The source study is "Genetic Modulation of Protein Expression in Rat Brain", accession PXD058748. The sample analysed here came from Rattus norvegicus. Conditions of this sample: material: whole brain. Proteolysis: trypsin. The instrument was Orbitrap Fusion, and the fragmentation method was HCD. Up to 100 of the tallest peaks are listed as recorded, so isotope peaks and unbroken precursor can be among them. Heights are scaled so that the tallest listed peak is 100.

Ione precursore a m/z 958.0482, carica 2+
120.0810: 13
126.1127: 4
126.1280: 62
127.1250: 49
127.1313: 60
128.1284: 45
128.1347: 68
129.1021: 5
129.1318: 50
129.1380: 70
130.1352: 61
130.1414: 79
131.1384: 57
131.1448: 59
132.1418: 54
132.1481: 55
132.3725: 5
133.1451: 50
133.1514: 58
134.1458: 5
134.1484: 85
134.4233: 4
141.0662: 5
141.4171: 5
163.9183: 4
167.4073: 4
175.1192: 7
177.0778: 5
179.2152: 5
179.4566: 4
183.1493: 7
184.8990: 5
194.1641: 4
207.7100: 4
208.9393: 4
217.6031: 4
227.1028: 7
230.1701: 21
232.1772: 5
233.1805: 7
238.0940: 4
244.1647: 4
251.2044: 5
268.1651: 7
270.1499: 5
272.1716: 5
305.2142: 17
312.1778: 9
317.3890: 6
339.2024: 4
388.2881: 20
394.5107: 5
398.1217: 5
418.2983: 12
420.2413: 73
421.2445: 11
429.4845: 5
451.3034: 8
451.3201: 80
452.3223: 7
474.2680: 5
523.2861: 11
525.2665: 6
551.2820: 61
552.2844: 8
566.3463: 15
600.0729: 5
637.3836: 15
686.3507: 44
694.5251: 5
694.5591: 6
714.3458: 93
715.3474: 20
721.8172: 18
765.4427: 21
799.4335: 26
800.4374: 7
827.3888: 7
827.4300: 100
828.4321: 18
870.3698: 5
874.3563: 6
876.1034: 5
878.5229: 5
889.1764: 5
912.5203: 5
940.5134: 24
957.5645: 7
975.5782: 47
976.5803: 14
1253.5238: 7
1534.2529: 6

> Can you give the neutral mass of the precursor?
Multiplying (m/z − 1.00728) by 2 gives a neutral mass of 1914.082 Da.

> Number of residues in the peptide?
Its length is 12 residues.

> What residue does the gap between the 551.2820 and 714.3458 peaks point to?
It works out to 163.0638, which fits tyrosine (Y) (residue mass 163.0633).

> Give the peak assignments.
y1 451.3201
y2 566.3463
y3 637.3836
y5 765.4427
y6 878.5229
y7 975.5782
b1 420.2413
b2 551.2820
b3 714.3458
b4 827.4300
b5 940.5134
a2 523.2861
a3 686.3507
a4 799.4335
a5 912.5203
int. PLG 268.1651
int. PLGA 339.2024
int. PLGAAD 525.2665
whole tag 305.2142
tag reporter 126.1280
tag reporter 127.1250
tag reporter 127.1313
tag reporter 128.1284
tag reporter 128.1347
tag reporter 129.1318
tag reporter 129.1380
tag reporter 130.1352
tag reporter 130.1414
tag reporter 131.1384
tag reporter 131.1448
tag reporter 132.1418
tag reporter 132.1481
tag reporter 133.1451
tag reporter 133.1514
tag reporter 134.1458
tag reporter 134.1484
b1 iso1 421.2445
y1 iso1 452.3223
b2 iso1 552.2844
b3 iso1 715.3474
a4 iso1 800.4374
b4 iso1 828.4321
y7 iso1 976.5803

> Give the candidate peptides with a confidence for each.
- [TMTpro]-DMYLIPLGAADK[TMTpro] | 0.99

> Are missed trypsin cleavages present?
Missed cleavages: none.

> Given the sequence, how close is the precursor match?
A theoretical m/z of 958.0464 puts the error at +1.9 ppm.

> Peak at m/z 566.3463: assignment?
The peak at m/z 566.3463 is the ion y2, which here means the last 2 residues (DK), charge 1+.